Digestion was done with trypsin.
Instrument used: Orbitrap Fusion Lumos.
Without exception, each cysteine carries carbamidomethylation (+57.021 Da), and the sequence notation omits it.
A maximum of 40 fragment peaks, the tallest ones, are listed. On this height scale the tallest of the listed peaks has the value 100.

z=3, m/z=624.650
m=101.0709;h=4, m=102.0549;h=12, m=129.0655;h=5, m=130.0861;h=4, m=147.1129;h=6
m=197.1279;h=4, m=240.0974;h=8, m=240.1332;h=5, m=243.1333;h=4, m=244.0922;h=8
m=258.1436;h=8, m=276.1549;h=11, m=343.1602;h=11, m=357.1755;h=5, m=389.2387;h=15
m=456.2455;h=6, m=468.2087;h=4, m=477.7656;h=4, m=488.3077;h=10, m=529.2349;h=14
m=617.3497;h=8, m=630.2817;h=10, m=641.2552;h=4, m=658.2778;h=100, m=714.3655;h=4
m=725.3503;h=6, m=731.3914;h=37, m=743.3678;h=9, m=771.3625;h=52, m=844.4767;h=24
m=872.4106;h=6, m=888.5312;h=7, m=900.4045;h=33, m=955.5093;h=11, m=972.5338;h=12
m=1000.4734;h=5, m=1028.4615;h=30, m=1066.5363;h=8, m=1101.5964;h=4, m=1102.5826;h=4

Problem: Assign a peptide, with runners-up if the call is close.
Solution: NREEEIEQLNEVIEK
ID confidence: 99%

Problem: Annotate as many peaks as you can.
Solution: {"y1": 147.1129, "y2": 276.1549, "y3": 389.2387, "y4": 488.3077, "y5": 617.3497, "y6": 731.3914, "y7": 844.4767, "y8": 972.5338, "b4": 529.2349, "b5": 658.2778, "b6": 771.3625, "b7": 900.4045, "b8": 1028.4615, "y1-NH3": 130.0861, "y2-H2O": 258.1436, "y6-NH3": 714.3655, "y8-NH3": 955.5093, "y8-H2O²⁺": 477.7656, "b5-NH3": 641.2552, "a5": 630.2817, "a6": 743.3678, "a7": 872.4106, "a8": 1000.4734, "internal EI": 243.1333, "internal NE": 244.0922, "internal NEV": 343.1602, "internal LNE": 357.1755, "internal LNEV": 456.2455, "Q immonium": 101.0709, "E immonium": 102.0549}